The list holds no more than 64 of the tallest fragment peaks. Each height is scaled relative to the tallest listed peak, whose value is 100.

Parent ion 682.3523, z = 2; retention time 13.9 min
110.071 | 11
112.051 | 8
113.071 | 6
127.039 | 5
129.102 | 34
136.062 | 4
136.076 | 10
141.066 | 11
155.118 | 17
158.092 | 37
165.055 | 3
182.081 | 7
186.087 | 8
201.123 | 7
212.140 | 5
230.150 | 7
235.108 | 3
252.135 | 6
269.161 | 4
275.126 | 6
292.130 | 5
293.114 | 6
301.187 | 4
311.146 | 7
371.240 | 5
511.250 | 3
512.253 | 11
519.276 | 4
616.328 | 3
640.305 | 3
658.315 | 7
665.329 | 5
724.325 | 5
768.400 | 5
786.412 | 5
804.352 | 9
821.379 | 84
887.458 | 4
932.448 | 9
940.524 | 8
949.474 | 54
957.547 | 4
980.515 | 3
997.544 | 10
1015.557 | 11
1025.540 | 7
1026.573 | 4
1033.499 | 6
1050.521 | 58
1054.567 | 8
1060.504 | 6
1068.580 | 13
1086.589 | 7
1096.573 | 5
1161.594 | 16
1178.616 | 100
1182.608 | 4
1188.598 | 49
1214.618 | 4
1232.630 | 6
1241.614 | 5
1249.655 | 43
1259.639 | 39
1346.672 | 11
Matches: {"NAKTKPREEQY": "near certain, 99%"}
Mods: none
Molecular formula: C58H94N18O20
Matched intensity: 58%
Measured neutral mass: 1362.690 Da
Order not shown by the fragments: R7-E9
Ions assigned: 1178.616 y9; 821.379 y6; 1050.521 y8; 949.474 y7; 1249.655 y10; 158.092 a2; 1161.594 y9-NH3; 136.076 imm Y; 804.352 y6-NH3; 932.448 y7-NH3; 1054.567 b9; 186.087 b2; 182.081 y1; 230.150 internal KT; 1033.499 y8-NH3; 1232.630 y10-NH3; 293.114 y2-NH3; 292.130 y2-H2O; 724.325 y5; 212.140 internal KT-H2O; 519.276 b9-NH3 2+; 1026.573 a9; 301.187 internal AKT; 640.305 internal PREEQ; 616.328 y10-H2O 2+

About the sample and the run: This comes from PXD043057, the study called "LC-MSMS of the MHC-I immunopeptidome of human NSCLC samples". The sample was taken from Homo sapiens. The sample: material: lung tumor tissue; clinical group: non-small cell lung carcinoma; extract: MHC class I immunoprecipitation (W6/32), eluted peptides. No protease digestion was performed before the peptides were measured. The mass spectrometer was orbitrap.